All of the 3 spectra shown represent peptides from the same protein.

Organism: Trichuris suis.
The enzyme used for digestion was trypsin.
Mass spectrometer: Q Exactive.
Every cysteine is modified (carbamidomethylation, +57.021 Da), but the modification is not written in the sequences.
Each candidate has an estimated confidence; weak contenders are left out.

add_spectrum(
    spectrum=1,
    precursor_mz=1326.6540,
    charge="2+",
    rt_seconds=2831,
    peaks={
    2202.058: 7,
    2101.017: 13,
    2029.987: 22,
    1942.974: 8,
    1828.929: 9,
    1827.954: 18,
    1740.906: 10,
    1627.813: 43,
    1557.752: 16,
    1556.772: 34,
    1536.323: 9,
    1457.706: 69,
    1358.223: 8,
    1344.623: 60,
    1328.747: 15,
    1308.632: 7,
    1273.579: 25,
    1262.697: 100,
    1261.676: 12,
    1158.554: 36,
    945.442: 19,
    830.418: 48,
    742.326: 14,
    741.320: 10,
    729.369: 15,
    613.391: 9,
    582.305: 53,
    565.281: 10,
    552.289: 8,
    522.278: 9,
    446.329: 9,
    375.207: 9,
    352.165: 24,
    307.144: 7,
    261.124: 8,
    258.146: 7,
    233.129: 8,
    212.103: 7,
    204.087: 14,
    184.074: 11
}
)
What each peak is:
| m/z | ion |
|---|---|
| 582.305 | y(4) |
| 729.369 | y(5) +F |
| 830.418 | y(6) +T |
| 945.442 | y(7) +D |
| 1158.554 | y(9) +NV |
| 1273.579 | y(10) +D |
| 1344.623 | y(11) +A |
| 1457.706 | y(12) +L |
| 1556.772 | y(13) +V |
| 1627.813 | y(14) +A |
| 1740.906 | y(15) +L |
| 1827.954 | y(16) +S |
| 1942.974 | y(17) +D |
| 2029.987 | y(18) +S |
| 2101.017 | y(19) +A |
| 2202.058 | y(20) +T |
| 352.165 | b(3) +GFF |
| 552.289 | b(5) +VT |
| 565.281 | y(4)-NH3 |
| 233.129 | int. PY-CO |
| 261.124 | int. PY |
Call: GFFVTASDSLAVLADNVDTFPYFR
Certainty: almost certain
Other candidates: none found

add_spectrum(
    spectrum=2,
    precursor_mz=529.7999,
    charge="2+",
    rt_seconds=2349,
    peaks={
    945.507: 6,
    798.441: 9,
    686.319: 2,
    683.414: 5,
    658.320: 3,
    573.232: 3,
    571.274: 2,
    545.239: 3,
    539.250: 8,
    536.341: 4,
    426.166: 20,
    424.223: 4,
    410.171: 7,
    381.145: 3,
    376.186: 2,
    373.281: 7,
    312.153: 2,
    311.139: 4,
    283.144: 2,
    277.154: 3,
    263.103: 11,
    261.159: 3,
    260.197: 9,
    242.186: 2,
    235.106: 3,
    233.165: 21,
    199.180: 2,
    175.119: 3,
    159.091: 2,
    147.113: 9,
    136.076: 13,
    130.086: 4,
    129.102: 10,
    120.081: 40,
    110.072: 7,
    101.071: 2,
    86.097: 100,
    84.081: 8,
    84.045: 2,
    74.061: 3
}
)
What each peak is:
| m/z | ion |
|---|---|
| 147.113 | y(1) +K |
| 260.197 | y(2) +L |
| 373.281 | y(3) +L |
| 536.341 | y(4) +Y |
| 683.414 | y(5) +F |
| 798.441 | y(6) +D |
| 945.507 | y(7) +F |
| 261.159 | b(2) +IF |
| 376.186 | b(3) +D |
| 686.319 | b(5) +FY |
| 129.102 | y(1)-H2O |
| 130.086 | y(1)-NH3 |
| 242.186 | y(2)-H2O |
| 233.165 | a(2) |
| 658.320 | a(5) |
| 235.106 | int. FD-CO |
| 263.103 | int. FD |
| 277.154 | int. YL |
| 283.144 | int. FY-CO |
| 311.139 | int. FY |
| 410.171 | int. FDF |
| 424.223 | int. FYL |
| 426.166 | int. DFY |
| 539.250 | int. DFYL |
| 573.232 | int. FDFY |
| 84.081 | immonium K-NH3 |
| 86.097 | immonium L/I |
| 120.081 | immonium F |
| 136.076 | immonium Y |
Call: IFDFYLLK
Certainty: almost certain
Other candidates: none found

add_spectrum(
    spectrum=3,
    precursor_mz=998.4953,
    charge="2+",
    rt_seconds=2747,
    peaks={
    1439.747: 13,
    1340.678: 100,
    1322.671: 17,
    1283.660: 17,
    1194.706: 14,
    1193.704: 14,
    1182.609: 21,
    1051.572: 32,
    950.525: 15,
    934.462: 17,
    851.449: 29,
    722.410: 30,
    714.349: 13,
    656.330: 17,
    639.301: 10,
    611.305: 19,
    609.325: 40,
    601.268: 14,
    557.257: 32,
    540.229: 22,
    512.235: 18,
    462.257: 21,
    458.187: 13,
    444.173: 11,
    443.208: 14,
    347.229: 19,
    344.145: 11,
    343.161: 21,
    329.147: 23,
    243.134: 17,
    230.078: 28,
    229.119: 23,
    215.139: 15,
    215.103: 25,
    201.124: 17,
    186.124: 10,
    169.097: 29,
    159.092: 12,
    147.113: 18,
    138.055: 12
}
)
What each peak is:
| m/z | ion |
|---|---|
| 147.113 | y(1) +K |
| 347.229 | y(3) +SI |
| 462.257 | y(4) +D |
| 609.325 | y(5) +F |
| 722.410 | y(6) +I |
| 851.449 | y(7) +E |
| 950.525 | y(8) +V |
| 1051.572 | y(9) +T |
| 1182.609 | y(10) +M |
| 1283.660 | y(11) +T |
| 1340.678 | y(12) +G |
| 1439.747 | y(13) +V |
| 215.103 | b(2) +VD |
| 557.257 | b(5) +IDN |
| 656.330 | b(6) +V |
| 1322.671 | y(12)-H2O |
| 540.229 | b(5)-NH3 |
| 639.301 | b(6)-NH3 |
| 201.124 | int. TV |
| 215.139 | int. EI-CO |
| 229.119 | int. DI |
| 230.078 | int. DN |
| 243.134 | int. EI |
| 329.147 | int. DNV |
| 343.161 | int. IDN |
| 344.145 | int. DID |
| 458.187 | int. DIDN |
Call: VDIDNVGTMTVEIFDSIK
Certainty: highly likely
Other candidates: none found

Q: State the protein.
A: phosphoglucomutase (alpha-D-glucose-1,6-bisphosphate-dependent) (M513_02034, A0A085N298).

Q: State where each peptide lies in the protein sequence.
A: VDIDNVGTMTVEIFDSIK (179-196), IFDFYLLK (205-212), GFFVTASDSLAVLADNVDTFPYFR (306-329).

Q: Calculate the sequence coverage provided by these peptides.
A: Coverage: 50 of 562 residues, 9%.